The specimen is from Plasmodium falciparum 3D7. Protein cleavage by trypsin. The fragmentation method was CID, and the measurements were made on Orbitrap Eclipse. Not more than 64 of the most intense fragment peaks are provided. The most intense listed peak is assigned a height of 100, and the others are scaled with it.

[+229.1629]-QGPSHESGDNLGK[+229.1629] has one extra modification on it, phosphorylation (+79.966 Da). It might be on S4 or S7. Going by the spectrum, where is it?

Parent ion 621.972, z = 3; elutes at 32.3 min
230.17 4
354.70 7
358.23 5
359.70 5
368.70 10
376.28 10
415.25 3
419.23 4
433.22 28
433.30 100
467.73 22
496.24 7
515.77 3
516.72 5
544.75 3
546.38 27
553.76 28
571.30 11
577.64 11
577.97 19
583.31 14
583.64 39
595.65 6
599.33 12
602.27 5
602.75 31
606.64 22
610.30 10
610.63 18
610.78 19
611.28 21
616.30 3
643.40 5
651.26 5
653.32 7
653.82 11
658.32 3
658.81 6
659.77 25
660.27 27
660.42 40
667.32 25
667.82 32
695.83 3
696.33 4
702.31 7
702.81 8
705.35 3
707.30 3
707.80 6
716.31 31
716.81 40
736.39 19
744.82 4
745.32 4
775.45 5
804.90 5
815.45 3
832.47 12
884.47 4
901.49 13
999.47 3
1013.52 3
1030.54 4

The site turns out to be S7: [+229.1629]-QGPSHES[+79.9663]GDNLGK[+229.1629]. Looking at b6^2+ at 433.22, b4 at 599.33 and b5 at 736.39, the match is with S7, not with S4.

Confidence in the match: near certain, 99%
Fragment ions: 376.28 y1; 433.30 y2; 546.38 y3; 660.42 y4; 775.45 y5; 832.47 y6; 999.47 y7; 358.23 b1; 415.25 b2; 599.33 b4; 736.39 b5; 368.70 b5^2+; 433.22 b6^2+; 516.72 b7^2+; 602.75 b9^2+; 659.77 b10^2+; 716.31 b11^2+; 744.82 b12^2+; 643.40 y4-17; 815.45 y6-17; 901.49 y7-98; 1030.54 y8-98; 515.77 y8-98^2+; 359.70 b5-18^2+; 467.73 b7-98^2+; 496.24 b8-98^2+; 553.76 b9-98^2+; 610.78 b10-98^2+; 651.26 b10-17^2+; 667.32 b11-98^2+; 707.30 b11-18^2+; 707.80 b11-17^2+; 695.83 b12-98^2+; 616.30 prec-17^3+; 230.17 cleaved tag; 611.28 b10-98^2+ 13C; 660.27 b10^2+ 13C; 667.82 b11-98^2+ 13C; 696.33 b12-98^2+ 13C; 716.81 b11^2+ 13C; 745.32 b12^2+ 13C